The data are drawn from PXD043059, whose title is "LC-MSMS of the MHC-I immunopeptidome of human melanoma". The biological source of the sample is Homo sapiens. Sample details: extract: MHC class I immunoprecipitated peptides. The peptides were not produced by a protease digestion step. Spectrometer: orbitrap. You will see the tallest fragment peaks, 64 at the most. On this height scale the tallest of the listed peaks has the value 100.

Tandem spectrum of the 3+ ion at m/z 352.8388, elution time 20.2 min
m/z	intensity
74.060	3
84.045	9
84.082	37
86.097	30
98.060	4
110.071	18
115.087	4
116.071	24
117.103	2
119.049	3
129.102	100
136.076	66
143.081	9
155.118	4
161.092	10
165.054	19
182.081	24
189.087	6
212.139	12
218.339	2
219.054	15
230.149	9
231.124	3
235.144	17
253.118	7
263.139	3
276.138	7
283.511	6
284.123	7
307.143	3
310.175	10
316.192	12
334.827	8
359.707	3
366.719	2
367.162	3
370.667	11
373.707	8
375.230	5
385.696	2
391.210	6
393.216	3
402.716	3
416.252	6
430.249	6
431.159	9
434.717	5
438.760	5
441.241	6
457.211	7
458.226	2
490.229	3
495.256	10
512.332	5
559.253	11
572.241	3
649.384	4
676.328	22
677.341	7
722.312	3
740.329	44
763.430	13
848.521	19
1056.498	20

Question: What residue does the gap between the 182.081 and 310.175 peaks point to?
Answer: Observed 128.094, residue mass 128.095, matched to lysine (K).

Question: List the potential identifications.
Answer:
  STKPADM(+15.99)KY (confidence 0.99)

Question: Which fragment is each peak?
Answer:
182.081: y1
310.175: y2
457.211: y3
572.241: y4
740.329: y6
370.667: y6 2+
434.717: y7 2+
189.087: b2
393.216: y3-CH4SO
676.328: y6-CH4SO
722.312: y6-H2O
402.716: y7-CH4SO 2+
161.092: a2
1056.498: parent
284.123: int. PAD
431.159: int. PADM(+15.99)
559.253: int. PADM(+15.99)K
74.060: imm. T
84.082: imm. K-NH3
136.076: imm. Y

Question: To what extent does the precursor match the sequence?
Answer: The m/z should be 352.8392 in theory, so the error is -1.1 ppm.